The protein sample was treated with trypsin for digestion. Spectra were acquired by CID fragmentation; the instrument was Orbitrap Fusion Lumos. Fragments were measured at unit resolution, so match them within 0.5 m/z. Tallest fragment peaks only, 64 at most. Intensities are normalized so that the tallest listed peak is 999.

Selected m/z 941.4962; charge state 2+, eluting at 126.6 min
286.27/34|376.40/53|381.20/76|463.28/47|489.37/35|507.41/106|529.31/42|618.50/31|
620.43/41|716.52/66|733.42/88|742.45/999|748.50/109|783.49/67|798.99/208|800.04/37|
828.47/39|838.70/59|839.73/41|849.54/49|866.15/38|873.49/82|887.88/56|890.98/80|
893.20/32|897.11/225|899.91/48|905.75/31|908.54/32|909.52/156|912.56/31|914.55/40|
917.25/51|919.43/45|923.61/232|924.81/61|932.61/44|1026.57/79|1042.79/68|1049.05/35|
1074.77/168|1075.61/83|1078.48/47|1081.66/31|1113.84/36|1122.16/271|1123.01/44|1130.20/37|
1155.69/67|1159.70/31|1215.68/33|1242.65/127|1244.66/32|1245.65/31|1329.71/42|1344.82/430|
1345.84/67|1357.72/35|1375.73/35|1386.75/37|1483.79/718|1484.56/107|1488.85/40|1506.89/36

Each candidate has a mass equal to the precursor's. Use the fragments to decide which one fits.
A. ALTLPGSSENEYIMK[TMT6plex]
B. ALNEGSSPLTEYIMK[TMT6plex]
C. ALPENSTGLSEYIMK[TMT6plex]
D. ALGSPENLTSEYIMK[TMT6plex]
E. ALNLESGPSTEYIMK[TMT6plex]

Choice A (ALTLPGSSENEYIMK[TMT6plex]).

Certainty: 99%
What each peak is: {"b3": 286.27, "y1": 376.40, "b4-H2O": 381.20, "y2-H2O": 489.37, "y2": 507.41, "y3": 620.43, "y11-H2O++": 733.42, "y11++": 742.45, "y4": 783.49, "y12++": 798.99, "a9": 828.47, "y13++": 849.54, "y14-H2O++": 897.11, "y5": 912.56, "precursor-H2O++": 932.61, "y6": 1026.57, "b11-H2O": 1081.66, "y7": 1155.69, "y8": 1242.65, "b12-H2O": 1244.66, "y9": 1329.71, "b13-H2O": 1357.72, "b13": 1375.73, "y10": 1386.75, "y11": 1483.79, "b14-H2O": 1488.85, "b14": 1506.89}